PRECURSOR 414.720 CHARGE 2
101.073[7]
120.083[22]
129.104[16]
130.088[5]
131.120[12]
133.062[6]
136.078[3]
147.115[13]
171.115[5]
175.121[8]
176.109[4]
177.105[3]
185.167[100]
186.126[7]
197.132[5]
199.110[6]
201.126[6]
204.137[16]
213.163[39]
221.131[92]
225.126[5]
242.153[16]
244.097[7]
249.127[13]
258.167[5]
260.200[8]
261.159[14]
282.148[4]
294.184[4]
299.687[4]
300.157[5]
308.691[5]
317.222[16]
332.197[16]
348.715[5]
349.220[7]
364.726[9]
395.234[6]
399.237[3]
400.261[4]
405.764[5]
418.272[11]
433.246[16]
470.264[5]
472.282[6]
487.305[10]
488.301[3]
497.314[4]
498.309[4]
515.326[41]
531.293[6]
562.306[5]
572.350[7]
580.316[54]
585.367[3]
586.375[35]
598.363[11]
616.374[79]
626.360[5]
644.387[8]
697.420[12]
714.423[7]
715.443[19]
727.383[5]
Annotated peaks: 147.115 [y1 +K]; 204.137 [y2 +G]; 261.159 [y3 +G]; 332.197 [y4 +A]; 433.246 [y5 +T]; 580.316 [y6 +F]; 727.383 [y7 +F]; 249.127 [b2 +TF]; 129.104 [y1-H2O]; 130.088 [y1-NH3]; 186.126 [y2-H2O]; 562.306 [y6-H2O]; 282.148 [y6-NH3^2]; 221.131 [a2]; 120.083 [F immonium]
First choice: TFFTAGGK
Posterior probability: 99%
PTMs: none; Monoisotopic mass: 827.4178 Da; Precursor neutral mass: 827.425 Da; Stretches of unproven order: none

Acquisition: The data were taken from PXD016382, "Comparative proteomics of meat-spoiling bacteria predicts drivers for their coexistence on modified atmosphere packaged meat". Proteins were proteolysed with trypsin. Note that the data were acquired on Q Exactive HF-X with HCD fragmentation.